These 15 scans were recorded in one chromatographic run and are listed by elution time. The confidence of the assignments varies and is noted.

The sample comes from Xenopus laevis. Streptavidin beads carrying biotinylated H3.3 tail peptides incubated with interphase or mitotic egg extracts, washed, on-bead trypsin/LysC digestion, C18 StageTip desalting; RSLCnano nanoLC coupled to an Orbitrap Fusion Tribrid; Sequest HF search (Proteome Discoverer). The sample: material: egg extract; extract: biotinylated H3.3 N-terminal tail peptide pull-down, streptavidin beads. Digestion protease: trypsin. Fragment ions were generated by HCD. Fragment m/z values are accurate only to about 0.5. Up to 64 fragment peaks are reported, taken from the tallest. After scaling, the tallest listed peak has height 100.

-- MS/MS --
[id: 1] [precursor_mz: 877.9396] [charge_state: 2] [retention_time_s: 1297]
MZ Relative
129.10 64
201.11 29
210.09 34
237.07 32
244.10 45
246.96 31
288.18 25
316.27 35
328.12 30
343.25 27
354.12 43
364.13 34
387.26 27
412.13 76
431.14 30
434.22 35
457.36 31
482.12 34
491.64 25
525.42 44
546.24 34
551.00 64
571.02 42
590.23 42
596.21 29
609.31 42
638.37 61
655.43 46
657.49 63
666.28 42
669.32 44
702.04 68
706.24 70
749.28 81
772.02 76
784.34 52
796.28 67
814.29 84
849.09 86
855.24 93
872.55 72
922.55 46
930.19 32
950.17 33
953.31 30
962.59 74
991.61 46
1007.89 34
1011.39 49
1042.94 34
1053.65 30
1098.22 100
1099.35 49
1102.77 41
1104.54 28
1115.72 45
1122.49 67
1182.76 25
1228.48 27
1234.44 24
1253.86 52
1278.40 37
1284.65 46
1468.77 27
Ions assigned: no assignments
Candidate: unknown

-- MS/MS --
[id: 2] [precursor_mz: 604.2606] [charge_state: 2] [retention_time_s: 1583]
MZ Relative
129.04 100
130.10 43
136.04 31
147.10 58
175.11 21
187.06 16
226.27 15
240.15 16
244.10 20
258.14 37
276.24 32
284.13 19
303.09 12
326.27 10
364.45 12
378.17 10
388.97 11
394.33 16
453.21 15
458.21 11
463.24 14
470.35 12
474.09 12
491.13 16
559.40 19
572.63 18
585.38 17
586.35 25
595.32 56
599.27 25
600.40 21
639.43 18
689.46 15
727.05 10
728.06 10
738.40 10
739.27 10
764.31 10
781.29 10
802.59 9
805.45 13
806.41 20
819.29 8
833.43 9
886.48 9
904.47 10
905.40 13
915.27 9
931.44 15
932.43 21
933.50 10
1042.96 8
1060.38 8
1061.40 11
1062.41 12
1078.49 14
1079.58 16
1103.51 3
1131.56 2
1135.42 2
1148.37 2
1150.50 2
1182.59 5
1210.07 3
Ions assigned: {"147.10": "y1+ +K", "470.35": "y4+ +CGY", "599.27": "y5+ +E", "932.43": "y8+ +ECT", "1079.58": "y9+ +F", "276.24": "b2+ +KF", "738.40": "b6+", "1061.40": "b9+ +CGY", "129.04": "y1-H2O+", "453.21": "y4-NH3+", "1062.41": "y9-NH3+", "258.14": "b2-H2O+", "595.32": "precursor-H2O++", "136.04": "immonium Y", "933.50": "y8+ iso1"}
Candidate: KFECTECGYK
Certainty: leaning, 75%

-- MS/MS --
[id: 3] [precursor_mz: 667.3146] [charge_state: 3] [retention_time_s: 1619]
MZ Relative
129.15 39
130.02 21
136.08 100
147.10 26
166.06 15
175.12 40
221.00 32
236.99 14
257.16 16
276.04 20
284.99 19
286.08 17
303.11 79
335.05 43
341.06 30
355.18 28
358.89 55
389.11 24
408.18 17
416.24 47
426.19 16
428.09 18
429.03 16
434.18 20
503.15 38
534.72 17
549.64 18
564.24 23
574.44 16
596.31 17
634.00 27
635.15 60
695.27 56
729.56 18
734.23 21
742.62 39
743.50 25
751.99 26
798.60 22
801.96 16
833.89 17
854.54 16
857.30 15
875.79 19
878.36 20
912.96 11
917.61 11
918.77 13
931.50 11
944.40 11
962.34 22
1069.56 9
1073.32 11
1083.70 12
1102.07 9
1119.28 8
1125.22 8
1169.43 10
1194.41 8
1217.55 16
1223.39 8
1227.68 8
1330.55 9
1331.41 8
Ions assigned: no assignments
Candidate: no confident match

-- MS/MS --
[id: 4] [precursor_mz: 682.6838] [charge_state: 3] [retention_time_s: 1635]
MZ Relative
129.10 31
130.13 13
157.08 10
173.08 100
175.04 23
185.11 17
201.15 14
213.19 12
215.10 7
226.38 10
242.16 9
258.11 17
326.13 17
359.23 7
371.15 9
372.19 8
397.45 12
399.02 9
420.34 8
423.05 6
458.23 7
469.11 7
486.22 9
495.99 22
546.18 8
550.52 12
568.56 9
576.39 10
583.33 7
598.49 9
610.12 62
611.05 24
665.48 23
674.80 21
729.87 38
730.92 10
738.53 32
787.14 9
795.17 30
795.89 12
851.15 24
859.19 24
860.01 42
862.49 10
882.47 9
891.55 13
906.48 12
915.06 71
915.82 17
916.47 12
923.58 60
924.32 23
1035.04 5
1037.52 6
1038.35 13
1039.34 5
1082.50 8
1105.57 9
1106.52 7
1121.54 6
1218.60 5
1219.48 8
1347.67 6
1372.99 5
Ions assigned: {"862.49": "y7+", "495.99": "y8++ +Q", "1105.57": "y9+ +D", "1218.60": "y10+ +L", "610.12": "y10++", "1347.67": "y11+ +E", "674.80": "y11++", "738.53": "y12++ +Q", "795.17": "y13++ +I", "923.58": "y15++ +KE", "201.15": "b2+ +SI", "458.23": "b4+ +KE", "129.10": "y1-H2O+", "486.22": "y4-NH3+", "665.48": "y11-H2O++", "173.08": "a2+", "1106.52": "y9+ iso1"}
Candidate: SIKEIQELDQDDESLRK
Certainty: fairly confident, 95%
Cleavages seen: 8 of 16
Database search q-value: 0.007

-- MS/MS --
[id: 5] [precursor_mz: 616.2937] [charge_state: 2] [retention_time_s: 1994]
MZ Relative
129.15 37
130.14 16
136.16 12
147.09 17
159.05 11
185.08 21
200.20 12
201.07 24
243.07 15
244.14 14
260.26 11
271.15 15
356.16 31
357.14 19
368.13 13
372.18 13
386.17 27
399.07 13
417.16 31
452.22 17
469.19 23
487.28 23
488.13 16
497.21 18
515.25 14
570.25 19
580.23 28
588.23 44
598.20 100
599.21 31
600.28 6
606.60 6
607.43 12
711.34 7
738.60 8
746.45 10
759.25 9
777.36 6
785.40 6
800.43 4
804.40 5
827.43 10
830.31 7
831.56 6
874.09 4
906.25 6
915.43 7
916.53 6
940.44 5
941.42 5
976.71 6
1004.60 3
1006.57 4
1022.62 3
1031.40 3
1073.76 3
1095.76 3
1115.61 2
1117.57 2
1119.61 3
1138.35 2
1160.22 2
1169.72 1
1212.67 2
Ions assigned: {"147.09": "y1+ +K", "260.26": "y2+ +L", "243.07": "b2+ +EL", "417.16": "b4+ +SS", "129.15": "y1-H2O+", "399.07": "b4-H2O+", "607.43": "precursor-H2O++"}
Candidate: ELSSCSMHPLK
Certainty: leaning, 65%
Competing matches: ASPETQEDVQK [doubtful, 20%]
Different peptides fit this precursor.

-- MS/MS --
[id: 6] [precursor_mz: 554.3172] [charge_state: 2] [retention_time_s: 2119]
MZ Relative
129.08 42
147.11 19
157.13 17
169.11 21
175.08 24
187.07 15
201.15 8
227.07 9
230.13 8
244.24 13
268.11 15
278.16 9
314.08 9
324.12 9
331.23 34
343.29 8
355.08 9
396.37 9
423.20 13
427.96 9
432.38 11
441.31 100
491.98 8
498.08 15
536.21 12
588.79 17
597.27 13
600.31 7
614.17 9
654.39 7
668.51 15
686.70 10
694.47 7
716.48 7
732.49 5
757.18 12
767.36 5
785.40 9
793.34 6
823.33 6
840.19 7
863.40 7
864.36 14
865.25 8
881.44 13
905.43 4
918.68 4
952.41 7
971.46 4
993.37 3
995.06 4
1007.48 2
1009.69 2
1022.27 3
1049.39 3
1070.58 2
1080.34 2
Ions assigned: {"175.08": "y1+ +R", "331.23": "y2+ +R", "614.17": "y5+ +PAD", "343.29": "y6++ +A", "881.44": "y8+ +PV", "441.31": "y8++", "227.07": "b2+ +[Acetyl]-AL", "324.12": "b3+ +P", "423.20": "b4+ +V", "157.13": "y1-H2O+", "314.08": "y2-NH3+", "597.27": "y5-NH3+", "767.36": "y7-NH3+", "863.40": "y8-H2O+", "864.36": "y8-NH3+", "432.38": "y8-H2O++", "905.43": "a9+", "865.25": "y8-NH3+ iso1"}
Candidate: [Acetyl]-ALPVAPADRR
Certainty: fairly confident, 95%
Cleavages seen: 6 of 9
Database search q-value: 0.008

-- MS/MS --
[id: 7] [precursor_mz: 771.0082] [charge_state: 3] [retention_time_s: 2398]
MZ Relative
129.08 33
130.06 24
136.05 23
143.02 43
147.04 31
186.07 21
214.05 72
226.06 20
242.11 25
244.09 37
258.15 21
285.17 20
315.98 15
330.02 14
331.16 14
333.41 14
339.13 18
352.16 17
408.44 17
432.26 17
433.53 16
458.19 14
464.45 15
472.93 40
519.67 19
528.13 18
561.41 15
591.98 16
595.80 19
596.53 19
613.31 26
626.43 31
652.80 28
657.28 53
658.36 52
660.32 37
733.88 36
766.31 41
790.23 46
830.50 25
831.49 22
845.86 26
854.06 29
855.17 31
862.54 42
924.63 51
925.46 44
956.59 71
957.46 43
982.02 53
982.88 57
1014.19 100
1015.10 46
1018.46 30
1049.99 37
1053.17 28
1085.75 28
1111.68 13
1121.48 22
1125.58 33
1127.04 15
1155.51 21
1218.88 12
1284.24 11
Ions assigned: {"458.19": "y4+", "258.15": "y5++ +G", "408.44": "y8++ +SRG", "472.93": "y9++ +E", "595.80": "y11++ +MD", "660.32": "y12++ +E", "733.88": "y13++ +M[Oxidation]", "862.54": "y15++ +EQ", "956.59": "y17++ +GM", "1014.19": "y18++ +D", "143.02": "b2+ +AA", "214.05": "b3+ +A", "285.17": "b4+ +A", "1121.48": "b11+", "561.41": "b11++", "1111.68": "y21-H2O++", "186.07": "a3+"}
Candidate: AAAADGMEQM[Oxidation]EMDESRGGIGLR
Certainty: fairly confident, 85%
Competing matches: AAAADGM[Oxidation]EQMEMDESRGGIGLR [doubtful, 10%]
Too few site-determining ions to place the modification firmly.
Cleavages seen: 12 of 21
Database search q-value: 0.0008

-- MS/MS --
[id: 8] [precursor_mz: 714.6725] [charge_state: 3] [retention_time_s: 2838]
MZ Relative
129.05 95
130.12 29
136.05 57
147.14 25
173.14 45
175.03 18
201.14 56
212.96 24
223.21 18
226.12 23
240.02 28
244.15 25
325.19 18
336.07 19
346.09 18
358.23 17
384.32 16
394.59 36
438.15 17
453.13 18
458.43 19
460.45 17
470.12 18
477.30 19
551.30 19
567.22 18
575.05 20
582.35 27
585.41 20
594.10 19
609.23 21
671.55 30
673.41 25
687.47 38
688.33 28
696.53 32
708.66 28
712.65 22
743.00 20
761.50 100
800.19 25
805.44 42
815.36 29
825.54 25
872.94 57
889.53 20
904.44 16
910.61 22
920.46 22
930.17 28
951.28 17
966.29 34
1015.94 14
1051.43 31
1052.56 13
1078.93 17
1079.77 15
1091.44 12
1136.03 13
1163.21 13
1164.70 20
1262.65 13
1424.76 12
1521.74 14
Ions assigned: no assignments
Candidate: unknown

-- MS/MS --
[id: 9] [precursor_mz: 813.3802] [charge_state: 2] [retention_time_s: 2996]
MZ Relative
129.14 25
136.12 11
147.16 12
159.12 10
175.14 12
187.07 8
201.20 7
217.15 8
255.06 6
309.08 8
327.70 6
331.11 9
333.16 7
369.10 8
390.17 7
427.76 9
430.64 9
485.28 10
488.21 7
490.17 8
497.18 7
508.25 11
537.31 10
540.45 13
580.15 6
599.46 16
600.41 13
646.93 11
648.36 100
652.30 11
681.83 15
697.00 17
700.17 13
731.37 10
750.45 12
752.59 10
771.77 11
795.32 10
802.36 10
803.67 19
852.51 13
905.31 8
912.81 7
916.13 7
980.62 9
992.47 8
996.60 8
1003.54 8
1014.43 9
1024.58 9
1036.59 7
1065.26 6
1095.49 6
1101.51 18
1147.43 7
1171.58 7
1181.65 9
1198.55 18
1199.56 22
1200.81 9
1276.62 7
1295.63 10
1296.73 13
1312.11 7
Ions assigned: {"175.14": "y1+ +R", "390.17": "y3+ +NT", "537.31": "y4+ +F", "1014.43": "y8+", "1101.51": "y9+ +S", "1198.55": "y10+ +P", "1295.63": "y11+ +P", "648.36": "y11++", "217.15": "b2+ +SE", "331.11": "b3+ +N", "1181.65": "y10-NH3+", "508.25": "b5-NH3+", "497.18": "a5+", "136.12": "immonium Y"}
Candidate: SENPPSYNSIFNTR
Certainty: fairly confident, 90%
Cleavages seen: 8 of 13
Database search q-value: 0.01

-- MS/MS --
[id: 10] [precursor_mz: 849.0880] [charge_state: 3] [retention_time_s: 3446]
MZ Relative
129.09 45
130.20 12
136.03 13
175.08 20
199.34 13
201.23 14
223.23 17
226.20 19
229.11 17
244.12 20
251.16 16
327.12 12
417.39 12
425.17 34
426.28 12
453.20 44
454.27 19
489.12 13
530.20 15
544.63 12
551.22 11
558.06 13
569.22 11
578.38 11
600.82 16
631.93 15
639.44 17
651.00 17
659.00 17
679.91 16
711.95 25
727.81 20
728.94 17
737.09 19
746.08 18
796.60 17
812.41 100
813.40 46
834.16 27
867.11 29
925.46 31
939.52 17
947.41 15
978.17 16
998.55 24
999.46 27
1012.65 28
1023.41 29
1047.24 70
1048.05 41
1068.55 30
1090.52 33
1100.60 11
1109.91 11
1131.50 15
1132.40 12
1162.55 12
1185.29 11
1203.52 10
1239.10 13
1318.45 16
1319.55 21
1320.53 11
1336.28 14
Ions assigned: {"530.20": "y4+", "812.41": "y7+ +PAN", "925.46": "y8+ +L", "1012.65": "y9+ +S", "998.55": "y17++", "1047.24": "y18++ +P", "453.20": "b4+", "1090.52": "b9+", "1203.52": "b10+ +L", "1318.45": "b11+ +D", "651.00": "b11-H2O++", "999.46": "b18-H2O++", "175.08": "a2+", "425.17": "a4+", "947.41": "a8+", "136.03": "immonium Y", "813.40": "y7+ iso1"}
Candidate: AMLHPYFDDLDKSSLPANQIRN
Certainty: fairly confident, 90%
Cleavages seen: 9 of 21
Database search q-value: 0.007

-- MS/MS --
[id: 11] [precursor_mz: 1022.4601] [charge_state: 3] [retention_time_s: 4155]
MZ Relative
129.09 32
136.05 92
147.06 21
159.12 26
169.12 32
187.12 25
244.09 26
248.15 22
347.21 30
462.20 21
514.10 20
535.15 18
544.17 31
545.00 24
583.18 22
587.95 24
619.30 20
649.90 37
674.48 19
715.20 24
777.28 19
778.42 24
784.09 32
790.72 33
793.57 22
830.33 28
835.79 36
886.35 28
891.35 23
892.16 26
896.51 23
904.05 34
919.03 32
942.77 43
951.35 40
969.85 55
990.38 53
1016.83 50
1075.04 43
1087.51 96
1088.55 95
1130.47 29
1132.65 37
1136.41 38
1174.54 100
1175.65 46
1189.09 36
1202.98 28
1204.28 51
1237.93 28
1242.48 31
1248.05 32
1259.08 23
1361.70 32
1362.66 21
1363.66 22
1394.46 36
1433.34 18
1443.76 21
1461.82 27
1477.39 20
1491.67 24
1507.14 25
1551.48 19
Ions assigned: {"147.06": "y1+ +K", "248.15": "y2+ +T", "347.21": "y3+ +V", "990.38": "y9+", "1087.51": "y10+ +P", "544.17": "y10++", "1174.54": "y11+ +S", "587.95": "y11++", "244.09": "b4++", "129.09": "y1-H2O+", "830.33": "y16-H2O++", "583.18": "b5-H2O+", "136.05": "immonium Y", "159.12": "immonium W", "1175.65": "y11+ iso1"}
Candidate: NQDKDQWYYFDDSSVSPASEDQIVTK
Certainty: fairly confident, 90%
Cleavages seen: 7 of 25
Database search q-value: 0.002

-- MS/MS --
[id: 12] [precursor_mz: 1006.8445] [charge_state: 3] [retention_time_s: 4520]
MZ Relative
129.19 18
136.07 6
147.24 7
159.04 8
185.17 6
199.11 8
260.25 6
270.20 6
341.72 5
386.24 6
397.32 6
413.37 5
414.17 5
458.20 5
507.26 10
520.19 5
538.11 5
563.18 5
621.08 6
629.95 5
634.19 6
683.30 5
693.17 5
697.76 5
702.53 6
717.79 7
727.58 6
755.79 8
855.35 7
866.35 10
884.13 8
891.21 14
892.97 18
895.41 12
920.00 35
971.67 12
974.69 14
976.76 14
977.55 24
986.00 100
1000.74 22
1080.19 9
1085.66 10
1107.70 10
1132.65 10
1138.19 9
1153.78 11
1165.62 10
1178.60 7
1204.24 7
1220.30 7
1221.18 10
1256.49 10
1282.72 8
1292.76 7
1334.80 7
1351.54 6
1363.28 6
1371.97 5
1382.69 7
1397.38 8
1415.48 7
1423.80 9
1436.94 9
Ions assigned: no assignments
Candidate: no peptide assigned

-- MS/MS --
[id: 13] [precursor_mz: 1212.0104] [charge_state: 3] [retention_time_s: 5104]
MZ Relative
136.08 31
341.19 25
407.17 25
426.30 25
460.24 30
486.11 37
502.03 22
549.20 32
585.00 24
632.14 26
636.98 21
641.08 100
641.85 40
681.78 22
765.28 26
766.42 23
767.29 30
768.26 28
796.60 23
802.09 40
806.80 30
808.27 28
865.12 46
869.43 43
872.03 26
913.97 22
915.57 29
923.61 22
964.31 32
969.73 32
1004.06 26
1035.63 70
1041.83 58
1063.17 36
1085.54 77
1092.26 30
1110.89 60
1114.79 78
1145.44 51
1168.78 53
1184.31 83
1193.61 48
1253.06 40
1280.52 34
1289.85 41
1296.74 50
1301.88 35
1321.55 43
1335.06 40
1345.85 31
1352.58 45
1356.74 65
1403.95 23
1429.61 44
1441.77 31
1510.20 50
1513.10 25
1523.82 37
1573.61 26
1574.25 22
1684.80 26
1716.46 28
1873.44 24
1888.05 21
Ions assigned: no assignments
Candidate: unknown

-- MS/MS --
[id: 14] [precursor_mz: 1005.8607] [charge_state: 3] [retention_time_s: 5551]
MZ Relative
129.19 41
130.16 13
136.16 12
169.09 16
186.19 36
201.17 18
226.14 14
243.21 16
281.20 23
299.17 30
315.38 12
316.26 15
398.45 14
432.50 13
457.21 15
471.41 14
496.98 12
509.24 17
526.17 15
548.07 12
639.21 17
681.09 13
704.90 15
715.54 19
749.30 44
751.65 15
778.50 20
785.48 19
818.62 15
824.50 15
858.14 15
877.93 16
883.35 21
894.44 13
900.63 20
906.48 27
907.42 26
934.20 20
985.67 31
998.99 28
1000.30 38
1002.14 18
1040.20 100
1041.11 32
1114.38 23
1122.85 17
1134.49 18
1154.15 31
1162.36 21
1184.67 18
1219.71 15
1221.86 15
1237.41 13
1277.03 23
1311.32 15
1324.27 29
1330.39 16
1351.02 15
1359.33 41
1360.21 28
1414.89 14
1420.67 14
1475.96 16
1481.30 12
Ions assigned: {"749.30": "y6+", "1040.20": "y18++", "1359.33": "y24++", "186.19": "b2+ +GK", "299.17": "b3+ +I", "824.50": "b8+", "129.19": "y1-H2O+", "169.09": "b2-NH3+", "281.20": "b3-H2O+", "1002.14": "b19-H2O++", "906.48": "y15++ or y24+++", "1134.49": "y9-NH3+ or b21++"}
Candidate: GKIPNSINIPVAEFEAALRMDPETFQK
Certainty: fairly confident, 90%
Cleavages seen: 5 of 26
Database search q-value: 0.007

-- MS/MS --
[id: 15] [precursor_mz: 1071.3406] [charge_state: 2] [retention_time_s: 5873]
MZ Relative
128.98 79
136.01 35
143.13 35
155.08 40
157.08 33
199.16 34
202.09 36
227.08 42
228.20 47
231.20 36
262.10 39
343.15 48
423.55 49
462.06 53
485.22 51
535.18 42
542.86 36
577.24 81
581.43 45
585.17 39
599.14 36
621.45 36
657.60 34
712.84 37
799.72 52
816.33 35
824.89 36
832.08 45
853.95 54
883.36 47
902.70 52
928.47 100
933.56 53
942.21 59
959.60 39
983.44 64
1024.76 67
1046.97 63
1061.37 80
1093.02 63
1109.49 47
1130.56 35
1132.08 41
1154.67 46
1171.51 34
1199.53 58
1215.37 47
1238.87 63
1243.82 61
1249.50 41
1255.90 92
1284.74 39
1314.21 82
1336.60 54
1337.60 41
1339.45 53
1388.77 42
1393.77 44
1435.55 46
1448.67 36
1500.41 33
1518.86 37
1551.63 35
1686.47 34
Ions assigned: no assignments
Candidate: unassigned